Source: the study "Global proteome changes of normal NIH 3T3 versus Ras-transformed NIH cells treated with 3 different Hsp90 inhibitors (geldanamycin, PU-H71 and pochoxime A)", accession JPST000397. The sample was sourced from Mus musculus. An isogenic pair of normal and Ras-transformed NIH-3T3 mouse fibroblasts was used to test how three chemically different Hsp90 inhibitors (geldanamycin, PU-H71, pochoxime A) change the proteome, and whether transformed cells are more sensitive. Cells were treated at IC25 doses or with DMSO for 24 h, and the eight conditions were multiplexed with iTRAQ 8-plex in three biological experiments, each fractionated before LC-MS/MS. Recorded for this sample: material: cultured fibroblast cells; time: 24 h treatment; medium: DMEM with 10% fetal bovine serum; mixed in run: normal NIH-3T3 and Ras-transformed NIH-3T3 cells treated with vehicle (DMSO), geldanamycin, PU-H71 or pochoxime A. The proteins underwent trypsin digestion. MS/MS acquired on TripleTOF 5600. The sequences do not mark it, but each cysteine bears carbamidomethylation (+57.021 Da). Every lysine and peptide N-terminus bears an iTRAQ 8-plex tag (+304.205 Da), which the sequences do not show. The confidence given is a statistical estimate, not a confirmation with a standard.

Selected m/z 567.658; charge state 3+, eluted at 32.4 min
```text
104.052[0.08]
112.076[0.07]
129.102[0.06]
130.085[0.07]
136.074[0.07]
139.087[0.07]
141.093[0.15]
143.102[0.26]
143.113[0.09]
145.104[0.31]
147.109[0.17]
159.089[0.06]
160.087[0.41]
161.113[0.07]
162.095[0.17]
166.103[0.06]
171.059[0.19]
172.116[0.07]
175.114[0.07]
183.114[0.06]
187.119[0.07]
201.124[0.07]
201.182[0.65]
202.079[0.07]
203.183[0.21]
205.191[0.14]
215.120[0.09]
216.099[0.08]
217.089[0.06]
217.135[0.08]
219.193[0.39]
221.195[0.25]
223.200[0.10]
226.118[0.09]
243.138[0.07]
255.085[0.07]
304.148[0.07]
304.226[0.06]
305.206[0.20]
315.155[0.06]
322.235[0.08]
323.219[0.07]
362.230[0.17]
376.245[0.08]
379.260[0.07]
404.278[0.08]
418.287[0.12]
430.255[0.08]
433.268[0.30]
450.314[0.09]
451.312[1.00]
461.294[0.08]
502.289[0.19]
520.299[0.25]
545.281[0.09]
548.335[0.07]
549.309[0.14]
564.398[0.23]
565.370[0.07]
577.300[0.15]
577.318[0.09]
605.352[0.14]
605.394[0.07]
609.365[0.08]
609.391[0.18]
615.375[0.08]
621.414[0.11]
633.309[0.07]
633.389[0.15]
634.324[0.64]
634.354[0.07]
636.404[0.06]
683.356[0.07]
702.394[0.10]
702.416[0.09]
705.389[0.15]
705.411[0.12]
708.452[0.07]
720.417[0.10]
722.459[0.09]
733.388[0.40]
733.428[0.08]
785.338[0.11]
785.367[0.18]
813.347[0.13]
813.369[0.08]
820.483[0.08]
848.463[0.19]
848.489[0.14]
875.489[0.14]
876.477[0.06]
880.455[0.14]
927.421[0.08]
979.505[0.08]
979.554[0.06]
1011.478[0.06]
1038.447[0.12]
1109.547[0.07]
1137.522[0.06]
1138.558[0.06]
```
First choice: QSLSQMLSAK - confident
Formula: C59[13C]14H129N19[15N]2O22S; Calculated mass: 1699.9752 Da; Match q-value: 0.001; Source protein: Coatomer subunit beta (Copb1, Q9JIF7); Order not fixed by the main ion series: S8-A9
Peak identities:
- 451.312: y1 +K
- 609.391: y3 +SA
- 722.459: y4 +L
- 433.268: b1 +Q
- 520.299: b2 +S
- 633.389: b3 +L
- 720.417: b4 +S
- 848.489: b5 +Q
- 979.505: b6 +M
- 502.289: b2-H2O
- 615.375: b3-H2O
- 702.416: b4-H2O
- 605.394: a3
- 104.052: immonium M